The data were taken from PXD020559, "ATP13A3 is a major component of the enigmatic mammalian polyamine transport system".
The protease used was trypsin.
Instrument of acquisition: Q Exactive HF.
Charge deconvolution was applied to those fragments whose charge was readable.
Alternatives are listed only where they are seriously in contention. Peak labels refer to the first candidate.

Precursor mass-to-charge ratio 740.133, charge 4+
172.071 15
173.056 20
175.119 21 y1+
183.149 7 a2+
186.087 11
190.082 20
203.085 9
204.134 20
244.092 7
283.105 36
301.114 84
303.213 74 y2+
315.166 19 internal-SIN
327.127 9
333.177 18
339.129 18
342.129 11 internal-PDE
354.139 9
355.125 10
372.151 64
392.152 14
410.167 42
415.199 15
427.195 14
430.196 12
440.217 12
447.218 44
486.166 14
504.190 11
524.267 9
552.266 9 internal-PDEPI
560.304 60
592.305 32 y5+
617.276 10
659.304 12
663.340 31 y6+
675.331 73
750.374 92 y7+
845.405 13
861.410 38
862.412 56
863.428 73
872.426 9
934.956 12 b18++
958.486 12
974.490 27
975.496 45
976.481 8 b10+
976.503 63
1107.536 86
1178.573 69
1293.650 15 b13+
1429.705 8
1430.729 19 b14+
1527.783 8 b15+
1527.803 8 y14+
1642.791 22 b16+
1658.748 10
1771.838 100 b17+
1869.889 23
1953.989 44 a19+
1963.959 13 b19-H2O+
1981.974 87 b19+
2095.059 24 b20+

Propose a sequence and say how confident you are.
LPGHAGSINEVAFHPDEPIILSASSDKR
Conf.: 99%

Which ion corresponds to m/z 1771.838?
Peak m/z 1771.838 -> b17+: the first 17 residues (LPGHAGSINEVAFHPDE), charge 1+.

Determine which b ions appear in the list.
b10, b13, b14, b15, b16, b17, b18, b19 and b20.